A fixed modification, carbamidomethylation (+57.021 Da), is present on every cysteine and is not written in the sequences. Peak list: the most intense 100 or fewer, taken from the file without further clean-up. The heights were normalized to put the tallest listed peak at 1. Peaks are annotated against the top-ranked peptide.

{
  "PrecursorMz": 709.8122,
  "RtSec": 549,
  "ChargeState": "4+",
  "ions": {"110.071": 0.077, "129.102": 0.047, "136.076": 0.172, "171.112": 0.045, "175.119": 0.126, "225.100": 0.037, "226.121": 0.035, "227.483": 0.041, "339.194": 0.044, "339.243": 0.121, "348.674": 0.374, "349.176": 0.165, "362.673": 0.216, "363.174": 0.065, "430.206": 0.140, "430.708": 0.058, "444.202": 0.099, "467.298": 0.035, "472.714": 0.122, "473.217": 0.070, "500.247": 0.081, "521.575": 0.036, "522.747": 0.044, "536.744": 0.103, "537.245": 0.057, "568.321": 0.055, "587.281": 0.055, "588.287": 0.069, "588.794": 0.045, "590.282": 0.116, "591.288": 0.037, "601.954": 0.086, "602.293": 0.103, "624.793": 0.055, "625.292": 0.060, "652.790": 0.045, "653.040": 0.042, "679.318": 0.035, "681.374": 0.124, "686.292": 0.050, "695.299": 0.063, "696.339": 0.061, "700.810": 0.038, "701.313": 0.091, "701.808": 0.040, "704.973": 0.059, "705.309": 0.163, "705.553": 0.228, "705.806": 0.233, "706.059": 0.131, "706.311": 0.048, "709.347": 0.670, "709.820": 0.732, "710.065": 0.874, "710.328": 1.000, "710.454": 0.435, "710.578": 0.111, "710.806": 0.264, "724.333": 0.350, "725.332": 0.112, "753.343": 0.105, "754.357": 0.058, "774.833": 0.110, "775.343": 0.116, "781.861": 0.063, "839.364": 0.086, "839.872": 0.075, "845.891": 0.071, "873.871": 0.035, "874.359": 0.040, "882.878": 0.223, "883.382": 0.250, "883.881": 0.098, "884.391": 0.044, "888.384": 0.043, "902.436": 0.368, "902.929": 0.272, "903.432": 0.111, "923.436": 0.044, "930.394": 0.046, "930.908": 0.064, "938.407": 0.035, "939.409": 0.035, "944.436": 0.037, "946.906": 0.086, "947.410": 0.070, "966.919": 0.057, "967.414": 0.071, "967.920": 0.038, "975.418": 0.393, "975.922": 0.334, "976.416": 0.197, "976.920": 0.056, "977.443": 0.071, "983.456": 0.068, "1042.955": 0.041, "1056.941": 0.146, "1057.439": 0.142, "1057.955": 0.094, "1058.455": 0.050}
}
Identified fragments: 110.071 imm H; 136.076 imm Y; 175.119 y1; 225.100 internal SH; 362.673 b6++; 363.174 b6++ 13C; 444.202 b7++; 472.714 b8++; 473.217 b8++ 13C; 500.247 b4; 536.744 b9++; 537.245 b9++ 13C; 587.281 b5; 590.282 y5; 591.288 y5 13C; 624.793 y10++; 625.292 y10++ 13C; 695.299 b18+++; 696.339 a6; 704.973 y18+++; 705.309 p-H2O++++; 705.553 p-NH3++++; 705.806 p-NH3++++ 13C; 706.059 p-NH3++++ 13C2; 706.311 p-NH3++++ 13C3; 724.333 b6; 725.332 b6 13C; 753.343 y6; 774.833 y13++; 839.364 y14++; 839.872 y14++ 13C; 873.871 y15-H2O++; 874.359 y15-NH3++; 882.878 y15++; 883.382 y15++ 13C; 883.881 y15++ 13C2; 930.394 b16++; 938.407 y16-NH3++; 944.436 b8; 946.906 y16++; 947.410 y16++ 13C; 966.919 y17-NH3++; 967.414 y17-NH3++ 13C; 967.920 y17-NH3++ 13C2; 975.418 y17++; 975.922 y17++ 13C; 976.416 y17++ 13C2; 976.920 y17++ 13C3; 977.443 y8; 1056.941 y18++; 1057.439 y18++ 13C
Best candidate: LDRDSHYGQSEGQDRDSHYGQTER, probability 0.99
Modifications: none
Calculated mass: 2835.2193 Da
Mass error: +0.1 ppm
Intensity explained: 43%
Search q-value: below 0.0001
Residues whose order the peaks leave open: L1-D4, G12-D14, R15-D16, S17-H18, G20-E23

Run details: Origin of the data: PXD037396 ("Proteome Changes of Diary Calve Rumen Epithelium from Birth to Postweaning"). Species of origin: Bos taurus. Sample conditions: strain: Holstein; material: rumen epithelium. Enzyme used for proteolysis: trypsin. Setup: Q Exactive HF, HCD.